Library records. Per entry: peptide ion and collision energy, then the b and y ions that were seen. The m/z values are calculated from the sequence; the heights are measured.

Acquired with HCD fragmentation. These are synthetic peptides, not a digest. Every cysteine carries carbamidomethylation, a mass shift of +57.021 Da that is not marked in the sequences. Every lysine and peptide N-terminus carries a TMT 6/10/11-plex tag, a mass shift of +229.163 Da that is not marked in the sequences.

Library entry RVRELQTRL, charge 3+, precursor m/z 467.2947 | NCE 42
132.102 <210> = y1
193.639 <170> = b1++
288.203 <130> = y2
321.224 <400> = b3++
385.745 <190> = b4++
386.271 <110> = b1
389.251 <240> = y3
442.287 <500> = b5++
485.340 <180> = b2
506.317 <210> = b6++
507.806 <160> = y8++
517.309 <1000> = y4
630.393 <470> = y5
759.436 <290> = y6

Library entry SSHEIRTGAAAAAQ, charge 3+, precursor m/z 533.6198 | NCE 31
147.076 <340> = y1
218.114 <150> = y2
289.151 <10> = y3
584.817 <20> = b9++
620.336 <150> = b10++
655.854 <560> = b11++
670.336 <30> = b4
691.373 <1000> = b12++
726.891 <690> = b13++

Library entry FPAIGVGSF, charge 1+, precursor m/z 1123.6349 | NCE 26
377.239 <480> = b1
466.230 <50> = y5
474.291 <50> = b2
545.328 <300> = b3
579.314 <80> = y6
658.413 <770> = b4
715.434 <340> = b5
747.404 <1000> = y8
814.502 <640> = b6
871.524 <200> = b7
958.556 <300> = b8

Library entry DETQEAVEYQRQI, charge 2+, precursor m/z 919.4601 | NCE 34
260.160 <80> = y2
345.197 <1000> = b1
416.262 <180> = y3
474.240 <690> = b2
544.320 <140> = y4
575.287 <320> = b3
703.346 <310> = b4
707.383 <520> = y5
789.883 <510> = b11++
832.389 <580> = b5
836.426 <210> = y6
853.913 <200> = b12++
903.426 <640> = b6
935.495 <140> = y7
1002.494 <380> = b7
1006.532 <300> = y8
1131.537 <420> = b8
1135.574 <130> = y9
1263.633 <110> = y10
1294.600 <80> = b9
1364.680 <210> = y11
1422.659 <60> = b10
1493.723 <210> = y12

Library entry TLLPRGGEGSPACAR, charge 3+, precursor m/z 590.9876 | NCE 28
175.119 <620> = y1
246.156 <120> = y2
287.642 <200> = y5++
331.218 <230> = b1
405.774 <380> = b5++
406.187 <70> = y3
434.284 <60> = b6++
444.302 <600> = b2
462.795 <40> = b7++
477.224 <80> = y4
527.316 <290> = b8++
555.827 <130> = b9++
557.386 <1000> = b3
574.277 <490> = y5
599.343 <690> = b10++
607.788 <200> = y12++
647.869 <70> = b11++
661.309 <150> = y6
664.330 <150> = y13++
683.388 <710> = b12++
718.330 <580> = y7
720.872 <360> = y14++
763.403 <510> = b13++
798.922 <330> = b14++
847.373 <90> = y8
904.394 <110> = y9
961.416 <640> = y10
1365.769 <20> = b12